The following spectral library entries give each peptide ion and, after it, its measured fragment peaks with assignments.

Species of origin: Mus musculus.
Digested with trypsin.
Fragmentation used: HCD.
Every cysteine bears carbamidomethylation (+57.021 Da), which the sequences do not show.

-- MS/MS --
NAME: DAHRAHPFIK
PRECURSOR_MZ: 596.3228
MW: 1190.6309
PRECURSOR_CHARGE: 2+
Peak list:
100.809: 393
104.995: 336
105.626: 391
106.122: 373
110.072: 2563 immonium H
115.899: 379
129.102: 3130 y1-H2O
130.086: 3064 y1-NH3
130.775: 413
147.113: 4312 y1
163.865: 404
207.088: 853
213.371: 392
217.133: 5308 int. PF-CO
219.607: 452
225.098: 758
238.141: 393
242.185: 547 y2-H2O
244.165: 775
245.129: 6479 int. PF
260.197: 2847 y2
287.006: 439
290.161: 841
324.130: 909 b3
330.670: 1893
335.679: 456
338.182: 551
344.667: 3396 b6^2
379.194: 626
393.193: 2031 b7^2
395.217: 564
397.587: 397
407.266: 564 y3
444.718: 479
452.731: 7974
463.206: 428 b4-NH3
466.729: 2510 b8^2
480.230: 703 b4
504.317: 2280 y4
532.280: 690
536.445: 458
551.268: 754 b5
573.297: 884
660.336: 2942 a6
688.328: 10000 b6
801.452: 449
822.720: 434
856.434: 480
904.454: 572
948.859: 474
1038.381: 469
1127.938: 454
1147.875: 471
1161.745: 498
How sure: 99%